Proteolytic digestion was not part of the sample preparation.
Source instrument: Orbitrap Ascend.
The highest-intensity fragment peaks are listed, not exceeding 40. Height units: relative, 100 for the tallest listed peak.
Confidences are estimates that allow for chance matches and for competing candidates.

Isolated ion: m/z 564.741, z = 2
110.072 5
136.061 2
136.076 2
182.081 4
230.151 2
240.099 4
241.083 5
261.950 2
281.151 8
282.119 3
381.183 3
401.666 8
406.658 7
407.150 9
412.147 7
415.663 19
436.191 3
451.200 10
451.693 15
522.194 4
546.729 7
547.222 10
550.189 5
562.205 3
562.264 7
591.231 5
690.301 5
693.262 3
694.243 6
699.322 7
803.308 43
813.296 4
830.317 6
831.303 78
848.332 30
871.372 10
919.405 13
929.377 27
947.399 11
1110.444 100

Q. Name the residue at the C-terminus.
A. The residue is tyrosine (Y).

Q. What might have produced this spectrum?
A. QEGDHGSHVY, 0.99

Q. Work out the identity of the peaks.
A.
  110.072 imm(H)
  136.076 imm(Y)
  182.081 y1
  240.099 b2-H2O
  241.083 b2-NH3
  281.151 y2
  282.119 int HGS
  412.147 b4-H2O
  415.663 b8-H2O 2+
  436.191 y8 2+
  550.189 b5-NH3
  562.264 y5
  693.262 b7-H2O
  694.243 b7-NH3
  699.322 y6
  830.317 b8-H2O
  831.303 b8-NH3
  848.332 b8
  871.372 y8
  919.405 a9
  947.399 b9